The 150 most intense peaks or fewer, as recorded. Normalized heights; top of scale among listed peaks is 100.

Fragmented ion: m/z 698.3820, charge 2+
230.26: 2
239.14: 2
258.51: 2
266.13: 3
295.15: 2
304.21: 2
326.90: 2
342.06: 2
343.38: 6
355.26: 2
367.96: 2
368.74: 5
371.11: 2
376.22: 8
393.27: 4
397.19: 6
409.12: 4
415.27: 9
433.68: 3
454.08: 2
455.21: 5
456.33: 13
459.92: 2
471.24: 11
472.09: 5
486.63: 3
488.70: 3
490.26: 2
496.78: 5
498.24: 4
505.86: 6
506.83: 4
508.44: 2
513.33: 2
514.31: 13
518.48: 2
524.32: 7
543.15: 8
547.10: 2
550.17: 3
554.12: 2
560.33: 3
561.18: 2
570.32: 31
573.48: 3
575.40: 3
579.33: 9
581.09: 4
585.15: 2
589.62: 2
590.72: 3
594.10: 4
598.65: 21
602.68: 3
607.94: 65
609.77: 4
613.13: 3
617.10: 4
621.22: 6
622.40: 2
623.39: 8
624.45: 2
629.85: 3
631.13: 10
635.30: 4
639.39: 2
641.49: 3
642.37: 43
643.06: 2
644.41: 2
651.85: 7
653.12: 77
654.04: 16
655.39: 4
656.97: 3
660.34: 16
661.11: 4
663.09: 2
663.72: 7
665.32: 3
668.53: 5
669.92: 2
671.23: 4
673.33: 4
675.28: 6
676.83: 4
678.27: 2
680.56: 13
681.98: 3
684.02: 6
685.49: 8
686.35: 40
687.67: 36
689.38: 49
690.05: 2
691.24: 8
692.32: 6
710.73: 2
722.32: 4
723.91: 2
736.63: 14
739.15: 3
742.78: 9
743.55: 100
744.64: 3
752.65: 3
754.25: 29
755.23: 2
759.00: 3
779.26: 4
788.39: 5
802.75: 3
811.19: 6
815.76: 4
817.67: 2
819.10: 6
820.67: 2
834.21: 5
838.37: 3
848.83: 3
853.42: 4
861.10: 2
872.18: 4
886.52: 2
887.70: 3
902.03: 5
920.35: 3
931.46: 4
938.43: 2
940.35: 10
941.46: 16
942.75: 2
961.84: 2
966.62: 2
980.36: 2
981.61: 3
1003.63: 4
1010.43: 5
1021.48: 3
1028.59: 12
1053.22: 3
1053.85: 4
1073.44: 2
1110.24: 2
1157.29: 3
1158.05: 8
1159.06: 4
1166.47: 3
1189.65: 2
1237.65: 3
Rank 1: (+229.16)-LLSVTPTSEGY
How sure: very high
Could also be: none
Mods: a TMT 6/10/11-plex tag on the N-terminus; Bonds covered: 7 of 10; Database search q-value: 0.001; Protein's organism: Mus musculus; Order not shown by the fragments: L1-L2, P6-T7, G10-Y11
Ions assigned: b5 743.55 | y6 653.12 | precursor-H2O++ 689.38 | b4 642.37 | y7 754.25 | y6 M+1 654.04 | b7 941.46 | b2 456.33 | b8 1028.59 | y9 940.35 | b3 543.15 | y4 455.21 | y8 853.42 | b5 M+1 744.64 | y7 M+1 755.23 | y2 239.14

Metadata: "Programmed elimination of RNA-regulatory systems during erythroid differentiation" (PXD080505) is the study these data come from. Species in the dataset: Homo sapiens and Mus musculus. Experimental condition: material: sorted blood reticulocytes; method: TMT multiplexed, SPS-MS3 with FAIMS; fraction: BPRP fraction 09. The protease used was trypsin. Fragment ions were generated by CID. Low-resolution MS/MS; allow 0.5 m/z on fragment masses.